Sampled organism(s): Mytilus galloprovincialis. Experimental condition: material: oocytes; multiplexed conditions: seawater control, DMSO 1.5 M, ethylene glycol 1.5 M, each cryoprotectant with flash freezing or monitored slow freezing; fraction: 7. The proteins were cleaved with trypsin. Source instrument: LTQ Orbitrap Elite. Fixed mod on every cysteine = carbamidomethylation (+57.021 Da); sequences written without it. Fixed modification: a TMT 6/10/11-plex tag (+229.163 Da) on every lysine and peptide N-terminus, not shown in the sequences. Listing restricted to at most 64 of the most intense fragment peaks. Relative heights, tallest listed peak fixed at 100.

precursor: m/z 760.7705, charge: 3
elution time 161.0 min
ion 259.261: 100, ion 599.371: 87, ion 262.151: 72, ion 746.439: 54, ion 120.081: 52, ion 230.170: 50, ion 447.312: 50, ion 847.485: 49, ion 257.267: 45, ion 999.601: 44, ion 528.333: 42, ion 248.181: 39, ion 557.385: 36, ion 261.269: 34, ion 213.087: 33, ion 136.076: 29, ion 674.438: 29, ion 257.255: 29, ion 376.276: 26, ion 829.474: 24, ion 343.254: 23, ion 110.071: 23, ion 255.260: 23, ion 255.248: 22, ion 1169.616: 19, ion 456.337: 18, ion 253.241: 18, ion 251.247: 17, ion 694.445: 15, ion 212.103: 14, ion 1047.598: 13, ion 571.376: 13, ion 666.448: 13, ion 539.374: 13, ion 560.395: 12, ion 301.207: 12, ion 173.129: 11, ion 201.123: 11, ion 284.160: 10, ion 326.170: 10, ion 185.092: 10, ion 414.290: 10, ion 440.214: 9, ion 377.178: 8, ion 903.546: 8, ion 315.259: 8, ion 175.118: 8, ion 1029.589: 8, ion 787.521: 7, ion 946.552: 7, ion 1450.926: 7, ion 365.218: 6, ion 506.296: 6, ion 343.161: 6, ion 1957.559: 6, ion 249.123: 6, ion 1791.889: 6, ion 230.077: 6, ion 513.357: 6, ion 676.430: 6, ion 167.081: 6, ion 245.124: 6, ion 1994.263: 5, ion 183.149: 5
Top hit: AINAFTVTAYPDINIAK
Estimated probability: 99%
Modified residues: only the fixed ones
Molecular formula: C100[13C]8H172N22[15N]2O29
Calculated monoisotopic mass: 2279.2931 Da
Mass error: -1.5 ppm
Matched intensity: 46%
Bond coverage: 14 of 16
Protein: Vitellogenin (MGAL_10B083961, A0A8B6F3S5)
Location: 452-468
Taxon: Mytilus galloprovincialis
Precursor neutral mass: 2279.290 Da
Order not shown by the fragments: A9-Y10, P11-D12
Ion assignments: 120.081 = imm F; 136.076 = imm Y; 230.170 = whole tag; 301.207 = b1; 326.170 = PDI internal; 343.161 = DIN internal; 376.276 = y1; 414.290 = b2; 440.214 = PDIN internal; 447.312 = y2; 528.333 = b3; 560.395 = y3; 571.376 = a4; 599.371 = b4; 674.438 = y4; 746.439 = b5; 787.521 = y5; 829.474 = b6-H2O; 847.485 = b6; 946.552 = b7; 999.601 = y7; 1029.589 = b8-H2O; 1047.598 = b8